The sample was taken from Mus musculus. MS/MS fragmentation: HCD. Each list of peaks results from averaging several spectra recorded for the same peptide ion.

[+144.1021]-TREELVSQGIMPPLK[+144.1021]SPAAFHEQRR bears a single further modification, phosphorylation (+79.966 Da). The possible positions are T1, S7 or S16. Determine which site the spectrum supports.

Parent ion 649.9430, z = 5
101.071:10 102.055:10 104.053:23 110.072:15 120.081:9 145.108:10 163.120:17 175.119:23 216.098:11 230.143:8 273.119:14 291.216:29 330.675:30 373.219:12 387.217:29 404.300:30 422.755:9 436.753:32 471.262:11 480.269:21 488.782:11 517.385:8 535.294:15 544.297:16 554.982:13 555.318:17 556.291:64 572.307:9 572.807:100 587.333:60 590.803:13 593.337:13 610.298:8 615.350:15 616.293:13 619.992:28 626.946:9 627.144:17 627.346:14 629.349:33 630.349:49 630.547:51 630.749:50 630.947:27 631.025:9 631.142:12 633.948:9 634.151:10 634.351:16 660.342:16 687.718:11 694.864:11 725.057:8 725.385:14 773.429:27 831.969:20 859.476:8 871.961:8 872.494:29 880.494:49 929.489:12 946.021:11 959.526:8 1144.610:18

[+144.1021]-TREELVSQGIMPPLK[+144.1021]S[+79.9663]PAAFHEQRR, modified at S16. b9^2 at 572.807, y14^3 at 619.992 and b10^2 at 629.349 will fit S16 but will not fit S7. Fits S16, not T1: b6^2 at 436.753, b9^2 at 572.807 and b10^2 at 629.349.

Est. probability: 99%
Fragment annotation: 572.807 b9^2, 556.291 y9^2, 630.547 precursor-H3PO4^5 iso1, 630.749 precursor-H3PO4^5 iso2, 630.349 precursor-H3PO4^5, 880.494 y14-H3PO4^2, 629.349 b10^2, 436.753 b6^2, 330.675 b4^2, 872.494 b6, 387.217 b5^2, 619.992 y14^3, 773.429 b5, 630.947 precursor-H3PO4^5 iso3, 104.053 immonium M, 175.119 y1, 480.269 b7^2, 831.969 y13-H3PO4^2, 1144.610 b9, 544.297 b8^2, 660.342 b4, 535.294 b8-H2O^2, 110.072 immonium H, 273.119 internal-SQG, 725.385 y5, 590.803 y10-H3PO4^2, 929.489 y14^2, 694.864 b11^2, 946.021 y15-H3PO4^2, 471.262 b7-H2O^2, 216.098 internal-SQ, 102.055 immonium E, 101.071 immonium Q, 145.108 cleaved tag, 120.081 immonium F, 871.961 y13-H2O^2, 230.143 y3^2, 959.526 b7